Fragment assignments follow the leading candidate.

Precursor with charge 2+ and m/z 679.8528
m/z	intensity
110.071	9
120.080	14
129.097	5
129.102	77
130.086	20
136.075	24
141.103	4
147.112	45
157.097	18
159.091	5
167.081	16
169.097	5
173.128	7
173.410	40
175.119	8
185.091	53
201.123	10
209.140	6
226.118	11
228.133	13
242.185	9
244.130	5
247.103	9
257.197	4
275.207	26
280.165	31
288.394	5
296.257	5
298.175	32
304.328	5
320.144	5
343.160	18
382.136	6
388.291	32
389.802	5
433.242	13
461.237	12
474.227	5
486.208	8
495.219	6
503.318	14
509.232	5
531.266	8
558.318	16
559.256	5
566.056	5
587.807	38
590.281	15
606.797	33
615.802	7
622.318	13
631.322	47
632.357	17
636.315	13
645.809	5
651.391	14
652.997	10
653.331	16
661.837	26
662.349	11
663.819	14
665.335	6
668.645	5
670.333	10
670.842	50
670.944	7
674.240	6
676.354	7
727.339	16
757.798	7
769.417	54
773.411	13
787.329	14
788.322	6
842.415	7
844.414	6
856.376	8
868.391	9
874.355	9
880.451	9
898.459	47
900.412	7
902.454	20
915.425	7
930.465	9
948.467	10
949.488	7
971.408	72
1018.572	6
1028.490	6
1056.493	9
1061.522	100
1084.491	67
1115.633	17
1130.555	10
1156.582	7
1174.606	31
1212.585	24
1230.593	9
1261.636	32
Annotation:
- 1061.522: y8
- 129.102: y1-18
- 971.408: b8
- 1084.491: b9
- 769.417: y6
- 185.091: b2
- 670.842: precursor-18^2
- 631.322: y10^2
- 898.459: y7
- 147.112: y1
- 587.807: y9^2
- 606.797: b10^2
- 388.291: y3
- 298.175: b3
- 1261.636: y10
- 1174.606: y9
- 280.165: b3-18
- 275.207: y2
- 136.075: Y immonium
- 1212.585: b10
- 130.086: y1-17
- 157.097: a2
- 632.357: y5
- 167.081: b2-18
- 727.339: b6
- 590.281: b5
- 503.318: y4
- 622.318: y10-18^2
- 433.242: a4
- 461.237: b4
- 201.123: int. SI
- 1056.493: a9
- 242.185: int. IK
- 110.071: H immonium
- 880.451: y7-18
- 856.376: b7
- 531.266: y8^2
- 486.208: b8^2
- 173.128: int. SI-28
- 382.136: int. HED
- 495.219: int. HEDI
- 257.197: y2-18
Proposed peptides:
1. PSIYEHEDIKK | confident
Formula: C61H95N15O20
Calculated monoisotopic mass: 1357.6878 Da
Mass error: +2.4 ppm
Matched intensity: 68%
Bond coverage: 10 of 10
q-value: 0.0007
Organism: Homo sapiens
Neutral mass: 1357.691 Da

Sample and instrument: This sample is of Homo sapiens origin. Protein digestion was performed with trypsin. Which instrument and fragmentation? Orbitrap Fusion and HCD.